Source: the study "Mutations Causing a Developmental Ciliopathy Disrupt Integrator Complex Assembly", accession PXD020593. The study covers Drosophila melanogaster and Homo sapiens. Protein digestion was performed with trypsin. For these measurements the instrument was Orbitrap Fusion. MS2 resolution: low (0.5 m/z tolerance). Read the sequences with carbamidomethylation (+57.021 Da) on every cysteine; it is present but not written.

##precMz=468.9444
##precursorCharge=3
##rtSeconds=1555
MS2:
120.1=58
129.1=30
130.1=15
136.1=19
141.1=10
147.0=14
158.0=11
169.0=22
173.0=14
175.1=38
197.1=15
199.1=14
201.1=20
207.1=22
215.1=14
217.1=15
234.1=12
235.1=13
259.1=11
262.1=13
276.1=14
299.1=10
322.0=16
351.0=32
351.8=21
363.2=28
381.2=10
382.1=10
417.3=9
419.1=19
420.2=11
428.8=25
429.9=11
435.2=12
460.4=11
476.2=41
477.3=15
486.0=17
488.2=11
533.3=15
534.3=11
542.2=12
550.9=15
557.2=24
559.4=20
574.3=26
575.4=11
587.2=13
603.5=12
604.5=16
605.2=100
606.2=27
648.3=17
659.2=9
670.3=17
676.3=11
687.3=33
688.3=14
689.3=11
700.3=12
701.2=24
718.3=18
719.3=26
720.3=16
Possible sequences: {"KFLANLIELSTR": "firm, 99%"}
Modifications: none
Elemental formula: C64H109N17O18
Theoretical neutral mass: 1403.8136 Da
Error: -1.6 ppm
Bonds covered: 6 of 11
Organism: Drosophila melanogaster
Observed mass: 1403.811 Da
Fragment annotation: 175.1 is y1 | 363.2 is y3 | 476.2 is y4 | 605.2 is y5 | 718.3 is y6 | 574.3 is b5 | 687.3 is b6 | 158.0 is y1-NH3 | 587.2 is y5-H2O | 259.1 is b2-NH3 or y2-NH3 | 276.1 is y2 or b2 | 120.1 is imm F | 477.3 is y4 isotope | 575.4 is b5 isotope | 606.2 is y5 isotope | 688.3 is b6 isotope